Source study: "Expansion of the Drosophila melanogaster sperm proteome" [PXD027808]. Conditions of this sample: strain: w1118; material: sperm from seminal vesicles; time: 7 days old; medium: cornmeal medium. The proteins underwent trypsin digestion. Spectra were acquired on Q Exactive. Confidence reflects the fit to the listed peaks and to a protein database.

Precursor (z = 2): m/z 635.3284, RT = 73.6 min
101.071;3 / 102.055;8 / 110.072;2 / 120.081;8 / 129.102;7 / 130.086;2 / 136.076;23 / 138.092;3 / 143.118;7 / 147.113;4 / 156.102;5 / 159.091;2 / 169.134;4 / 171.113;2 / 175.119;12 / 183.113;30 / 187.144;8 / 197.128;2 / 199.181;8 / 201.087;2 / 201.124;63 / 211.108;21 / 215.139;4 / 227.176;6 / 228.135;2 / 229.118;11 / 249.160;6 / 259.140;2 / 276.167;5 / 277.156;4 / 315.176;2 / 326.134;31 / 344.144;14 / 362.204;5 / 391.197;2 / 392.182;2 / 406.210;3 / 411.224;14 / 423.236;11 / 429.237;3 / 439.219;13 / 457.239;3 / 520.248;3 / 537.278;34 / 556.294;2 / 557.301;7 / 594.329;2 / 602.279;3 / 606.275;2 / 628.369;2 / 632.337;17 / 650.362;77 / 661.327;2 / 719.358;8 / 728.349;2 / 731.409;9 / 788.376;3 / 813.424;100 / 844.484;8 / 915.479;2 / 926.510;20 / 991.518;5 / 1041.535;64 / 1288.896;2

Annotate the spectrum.
175.119 y1 +R, 276.167 y2 +T, 423.236 y3 +F, 537.278 y4 +N, 650.362 y5 +L, 813.424 y6 +Y, 926.510 y7 +L, 1041.535 y8 +D, 229.118 b2 +EV, 344.144 b3 +D, 259.140 y2-NH3, 406.210 y3-NH3, 520.248 y4-NH3, 211.108 b2-H2O, 326.134 b3-H2O, 439.219 b4-H2O, 602.279 b5-H2O, 102.055 a1, 201.124 a2, 228.135 int LN, 249.160 int LY-CO, 277.156 int LY, 391.197 int YLN, 392.182 int DLY, 120.081 imm. F, 136.076 imm. Y

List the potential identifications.
1) EVDLYLNFTR, 99%

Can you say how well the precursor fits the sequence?
The calculated value is m/z 635.3273, and the resulting error is +1.7 ppm.

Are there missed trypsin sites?
There are none.

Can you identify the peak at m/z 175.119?
At m/z 175.119: y1, corresponding to the last residue (R), charge 1+.

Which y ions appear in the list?
y1, y2, y3, y4, y5, y6, y7 and y8.